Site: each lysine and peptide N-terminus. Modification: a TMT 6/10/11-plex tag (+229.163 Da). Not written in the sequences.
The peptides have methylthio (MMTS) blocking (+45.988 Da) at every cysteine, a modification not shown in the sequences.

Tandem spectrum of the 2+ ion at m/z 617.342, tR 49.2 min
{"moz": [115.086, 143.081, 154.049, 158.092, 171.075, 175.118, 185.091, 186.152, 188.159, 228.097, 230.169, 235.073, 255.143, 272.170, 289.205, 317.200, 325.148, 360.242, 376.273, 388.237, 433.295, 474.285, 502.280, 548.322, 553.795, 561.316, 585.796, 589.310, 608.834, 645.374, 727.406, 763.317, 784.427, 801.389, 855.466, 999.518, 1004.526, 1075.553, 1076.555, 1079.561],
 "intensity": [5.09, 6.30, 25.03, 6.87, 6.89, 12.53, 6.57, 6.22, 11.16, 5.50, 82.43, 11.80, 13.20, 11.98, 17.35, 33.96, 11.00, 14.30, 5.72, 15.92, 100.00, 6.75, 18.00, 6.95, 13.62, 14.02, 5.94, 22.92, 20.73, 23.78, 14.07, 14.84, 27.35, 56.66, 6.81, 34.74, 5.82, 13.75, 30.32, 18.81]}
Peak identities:
y1+ +K 376.273
y2+ +G 433.295
y3+ +D 548.322
y4+ +P 645.374
b1+ +S 317.200
b2+ +A 388.237
b3+ +N 502.280
b4+ +S 589.310
b6+ +PD 801.389
a1+ 289.205
a2+ 360.242
a3+ 474.285
a4+ 561.316
p-NH3++ 608.834
internal-SP 185.091
intact tag 230.169
Rank 1: SANSPDGK
Conf.: high
Chemical formula: C46[13C]8H90N12[15N]2O18
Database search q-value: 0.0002
Precursor neutral mass: 1232.669 Da
Residues the ladder does not order: none

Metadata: The study's record names Mus musculus and Rattus norvegicus. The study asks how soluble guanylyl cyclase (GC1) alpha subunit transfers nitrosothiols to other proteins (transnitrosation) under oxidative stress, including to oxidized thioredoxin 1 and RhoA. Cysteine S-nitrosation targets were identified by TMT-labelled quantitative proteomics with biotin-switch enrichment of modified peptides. The peptides result from digestion with trypsin. Acquisition instrument: Q Exactive HF.